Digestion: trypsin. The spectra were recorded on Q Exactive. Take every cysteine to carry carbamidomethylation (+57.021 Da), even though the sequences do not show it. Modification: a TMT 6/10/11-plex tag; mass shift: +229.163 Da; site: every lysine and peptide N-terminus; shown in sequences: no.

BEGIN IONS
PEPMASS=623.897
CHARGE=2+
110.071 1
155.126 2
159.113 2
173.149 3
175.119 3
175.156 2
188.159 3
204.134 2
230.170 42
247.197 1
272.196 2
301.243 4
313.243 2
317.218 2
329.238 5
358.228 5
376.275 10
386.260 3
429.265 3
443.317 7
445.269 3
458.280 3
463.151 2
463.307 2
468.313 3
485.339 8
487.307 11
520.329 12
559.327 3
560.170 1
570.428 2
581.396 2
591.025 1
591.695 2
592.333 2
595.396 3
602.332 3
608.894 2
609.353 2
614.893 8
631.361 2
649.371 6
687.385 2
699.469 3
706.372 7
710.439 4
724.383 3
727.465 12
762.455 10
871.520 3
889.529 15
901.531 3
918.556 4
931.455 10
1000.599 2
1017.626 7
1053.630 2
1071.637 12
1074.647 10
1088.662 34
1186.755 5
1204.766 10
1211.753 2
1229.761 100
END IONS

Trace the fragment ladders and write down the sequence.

The neutral mass calculated from the precursor m/z 623.897 and charge 2+ is 1245.779 Da.

From the C-terminus, the y series, with water plus one proton (19.018) as its origin:
y1 376.275: +357.257 = K(+229.16)
y2 463.307: +87.032 = S
y3 520.329: +57.022 = G
y4 649.371: +129.042 = E
y5 762.455: +113.084 = L/I
y6 918.556: +156.101 = R
Whole peptide (MH+) minus the last y ion: 328.23 = V with the terminal +229.16

Start at 1.007 (a proton) and follow the b series from the N-terminus:
b1 329.238: +328.231 = V with the terminal +229.16
b2 485.339: +156.101 = R
b4 727.465: +242.126 = a gap that may be E + L/I (this step gives no order)
b6 871.520: +144.055 = a gap that may be G + S (this step gives no order)
Mass difference, last b ion to MH+ minus H2O: 357.26 = K(+229.16)

VRIEGSK matches; calculated mass 1245.781 Da. The ladders do not distinguish L from I.

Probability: 0.99
Fragment assignments:
376.275	y1
463.307	y2
520.329	y3
649.371	y4
762.455	y5
918.556	y6
329.238	b1
485.339	b2
727.465	b4
871.520	b6
631.361	y4-H2O
901.531	y6-NH3
468.313	b2-NH3
581.396	b3-NH3
710.439	b4-NH3
301.243	a1
570.428	a3
699.469	a4
614.893	prec-H2O 2+
230.170	tag ion